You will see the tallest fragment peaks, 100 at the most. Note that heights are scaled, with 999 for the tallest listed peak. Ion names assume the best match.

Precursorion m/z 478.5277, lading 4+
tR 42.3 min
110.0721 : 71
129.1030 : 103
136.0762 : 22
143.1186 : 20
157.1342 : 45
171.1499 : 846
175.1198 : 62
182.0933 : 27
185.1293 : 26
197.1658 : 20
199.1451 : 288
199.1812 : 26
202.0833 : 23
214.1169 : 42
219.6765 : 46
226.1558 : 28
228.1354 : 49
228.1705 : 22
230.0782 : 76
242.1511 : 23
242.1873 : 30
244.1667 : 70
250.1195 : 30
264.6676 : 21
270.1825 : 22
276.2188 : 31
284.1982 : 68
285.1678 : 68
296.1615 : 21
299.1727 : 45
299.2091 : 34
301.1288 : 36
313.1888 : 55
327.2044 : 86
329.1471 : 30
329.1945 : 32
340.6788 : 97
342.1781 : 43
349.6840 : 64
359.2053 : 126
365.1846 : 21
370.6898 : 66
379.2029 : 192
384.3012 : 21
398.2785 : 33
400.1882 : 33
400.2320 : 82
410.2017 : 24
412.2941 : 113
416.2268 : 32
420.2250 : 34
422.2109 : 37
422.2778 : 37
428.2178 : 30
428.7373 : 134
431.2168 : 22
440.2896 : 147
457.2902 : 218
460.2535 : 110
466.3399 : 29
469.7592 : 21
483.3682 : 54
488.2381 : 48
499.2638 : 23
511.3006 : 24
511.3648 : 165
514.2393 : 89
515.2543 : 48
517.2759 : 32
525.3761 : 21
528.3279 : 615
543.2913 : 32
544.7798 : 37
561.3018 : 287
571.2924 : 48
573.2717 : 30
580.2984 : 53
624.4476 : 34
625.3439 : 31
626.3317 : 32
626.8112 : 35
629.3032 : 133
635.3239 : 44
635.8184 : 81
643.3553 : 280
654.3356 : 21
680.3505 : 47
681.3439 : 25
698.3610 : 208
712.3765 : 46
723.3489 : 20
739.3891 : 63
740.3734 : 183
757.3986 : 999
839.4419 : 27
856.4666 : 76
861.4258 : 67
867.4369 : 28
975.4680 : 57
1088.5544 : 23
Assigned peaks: 110.0721 imm H; 136.0762 imm Y; 175.1198 y1; 228.1705 b2; 284.1982 internal GLI; 299.1727 internal ALN; 299.2091 internal KGL; 313.1888 internal IQA; 340.6788 y6-H2O++; 342.1781 y3-NH3; 349.6840 y6++; 359.2053 y3; 398.2785 b4; 412.2941 internal KGLI; 422.2109 y7-H2O++; 431.2168 y7++; 460.2535 y4; 483.3682 a5; 488.2381 y8++; 511.3648 b5; 543.2913 y5-H2O; 544.7798 y9++; 561.3018 y5; 571.2924 y10-H2O++; 580.2984 y10++; 624.4476 b6; 635.3239 y11-H2O++; 635.8184 y11-NH3++; 680.3505 y6-H2O; 698.3610 y6; 861.4258 y7; 975.4680 y8; 1088.5544 y9
Match: VKGLIIQALNYHTTPSR
How sure: 0.99
Formula: C86H143N25O24
Mass error: +4.1 ppm
Explained intensity: 27%
Bonds covered: 13 of 16
Taxon: Homo sapiens
Order not shown by the fragments: V1-K2, G3-L4, P15-S16

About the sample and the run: In terms of species, the sample is from Homo sapiens. Digestion protease: trypsin. The spectra were recorded with HCD fragmentation.